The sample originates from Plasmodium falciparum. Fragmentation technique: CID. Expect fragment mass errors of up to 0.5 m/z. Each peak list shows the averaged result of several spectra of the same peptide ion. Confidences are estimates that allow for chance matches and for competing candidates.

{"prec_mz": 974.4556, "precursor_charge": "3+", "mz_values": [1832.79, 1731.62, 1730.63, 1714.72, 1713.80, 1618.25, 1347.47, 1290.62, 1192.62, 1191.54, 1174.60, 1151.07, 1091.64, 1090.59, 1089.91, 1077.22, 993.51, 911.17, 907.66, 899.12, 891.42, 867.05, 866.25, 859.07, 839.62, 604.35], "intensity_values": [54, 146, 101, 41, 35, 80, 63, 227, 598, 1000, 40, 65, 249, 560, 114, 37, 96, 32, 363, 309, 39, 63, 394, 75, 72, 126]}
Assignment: NNNNNNNYNNNNNVVTPLYINNQTK
Estimated confidence: 90%
Next best: nothing close
Modifications: none
Calculated mass: 2920.3448 Da
Bonds covered: 7 of 24
Order not fixed by the main ion series: N3-N10, N11-V14, L18-I20, N21-K25
Fragment matches:
604.35 y5
866.25 y15^2+ or b15^2+
907.66 b16-H2O^2+
993.51 y8
1090.59 y9
1091.64 y9 isotope
1174.60 y10-NH3
1191.54 y10
1192.62 y10 isotope
1290.62 y11
1347.47 y23^2+
1714.72 y15-NH3
1730.63 b15
1731.62 y15